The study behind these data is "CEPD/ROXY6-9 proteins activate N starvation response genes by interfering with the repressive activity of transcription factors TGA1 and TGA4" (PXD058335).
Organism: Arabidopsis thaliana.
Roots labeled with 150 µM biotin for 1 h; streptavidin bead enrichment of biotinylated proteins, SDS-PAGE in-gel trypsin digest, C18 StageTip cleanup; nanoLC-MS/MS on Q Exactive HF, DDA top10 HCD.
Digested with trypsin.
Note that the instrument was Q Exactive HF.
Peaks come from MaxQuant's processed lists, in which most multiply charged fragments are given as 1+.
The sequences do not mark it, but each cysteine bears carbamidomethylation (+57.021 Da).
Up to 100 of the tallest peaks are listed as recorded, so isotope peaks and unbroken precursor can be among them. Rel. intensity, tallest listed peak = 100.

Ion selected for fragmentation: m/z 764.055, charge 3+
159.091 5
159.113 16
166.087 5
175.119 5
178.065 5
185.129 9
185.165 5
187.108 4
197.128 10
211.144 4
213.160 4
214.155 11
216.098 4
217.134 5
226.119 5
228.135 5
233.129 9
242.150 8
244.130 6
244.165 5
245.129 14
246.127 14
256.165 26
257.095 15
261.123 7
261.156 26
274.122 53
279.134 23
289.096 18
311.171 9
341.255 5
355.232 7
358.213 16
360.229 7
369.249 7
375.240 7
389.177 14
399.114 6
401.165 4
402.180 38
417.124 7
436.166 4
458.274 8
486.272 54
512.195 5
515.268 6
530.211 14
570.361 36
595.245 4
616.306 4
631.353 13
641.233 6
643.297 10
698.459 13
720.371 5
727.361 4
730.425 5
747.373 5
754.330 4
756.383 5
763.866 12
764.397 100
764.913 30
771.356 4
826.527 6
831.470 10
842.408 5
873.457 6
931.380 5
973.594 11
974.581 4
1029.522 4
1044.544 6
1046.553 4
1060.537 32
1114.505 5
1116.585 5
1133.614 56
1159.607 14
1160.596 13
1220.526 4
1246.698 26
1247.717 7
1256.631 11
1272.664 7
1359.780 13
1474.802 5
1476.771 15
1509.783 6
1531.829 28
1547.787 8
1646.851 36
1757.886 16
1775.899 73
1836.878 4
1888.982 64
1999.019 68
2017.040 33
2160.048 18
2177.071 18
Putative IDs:
1. LCQIEDGDIICFQKPLVNK | 99%
Calculated mass: 2289.1497 Da; Bond coverage: 13 of 18; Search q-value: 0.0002; Measured neutral mass: 2289.143 Da; Stretches of unproven order: C11-Q13, P15-V17, N18-K19
Matched peaks:
internal LV-28	185.165
internal PL	211.144
internal LV	213.160
internal QI-28	214.155
internal QI	242.150
y2-17	244.130
a2	246.127
y2	261.156
b2	274.122
internal CQ	289.096
internal DGDI	401.165
b3	402.180
internal EDGD	417.124
internal CFQ	436.166
b4	515.268
y5	570.361
y6	698.459
b8	931.380
y9-17	1116.585
y9	1133.614
y10	1246.698
y11	1359.780
y12	1474.802
y13	1531.829
y14	1646.851
y15-18	1757.886
y15	1775.899
y16	1888.982
y17-18	1999.019
y17	2017.040
y18-17	2160.048
y18	2177.071